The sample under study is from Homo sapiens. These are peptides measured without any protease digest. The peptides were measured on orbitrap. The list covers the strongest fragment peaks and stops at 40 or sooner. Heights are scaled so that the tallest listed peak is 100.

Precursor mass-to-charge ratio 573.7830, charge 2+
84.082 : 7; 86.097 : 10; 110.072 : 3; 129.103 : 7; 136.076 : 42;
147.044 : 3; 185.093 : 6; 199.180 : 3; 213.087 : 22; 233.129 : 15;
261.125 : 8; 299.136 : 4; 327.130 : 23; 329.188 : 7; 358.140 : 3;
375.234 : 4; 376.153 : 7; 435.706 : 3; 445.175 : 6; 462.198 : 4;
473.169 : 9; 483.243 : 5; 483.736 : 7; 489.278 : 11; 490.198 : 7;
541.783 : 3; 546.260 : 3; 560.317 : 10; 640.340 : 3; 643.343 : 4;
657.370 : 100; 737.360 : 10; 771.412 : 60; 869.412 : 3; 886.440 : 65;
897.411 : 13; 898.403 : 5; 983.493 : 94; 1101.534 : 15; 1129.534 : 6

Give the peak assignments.
86.10 [imm L/I]; 136.08 [imm Y]; 185.09 [int PD-CO]; 213.09 [int PD]; 233.13 [a2]; 261.13 [b2]; 327.13 [int PDN]; 329.19 [y6^2]; 358.14 [b3-H2O]; 375.23 [y3]; 376.15 [b3]; 462.20 [a4]; 473.17 [b4-NH3]; 483.24 [y9-H2O^2]; 483.74 [y9-NH3^2]; 489.28 [y4]; 490.20 [b4]; 560.32 [y5]; 640.34 [y6-NH3]; 657.37 [y6]; 771.41 [y7]; 869.41 [y8-NH3]; 886.44 [y8]; 983.49 [y9]

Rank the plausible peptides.
YPDNPANRSL
Match confidence: 99%

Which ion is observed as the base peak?
At m/z 657.370 the ion is y6, which denotes the last 6 residues (PANRSL), charge 1+.

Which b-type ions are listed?
b2, b3 and b4.

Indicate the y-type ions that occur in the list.
y3, y4, y5, y6, y7, y8 and y9.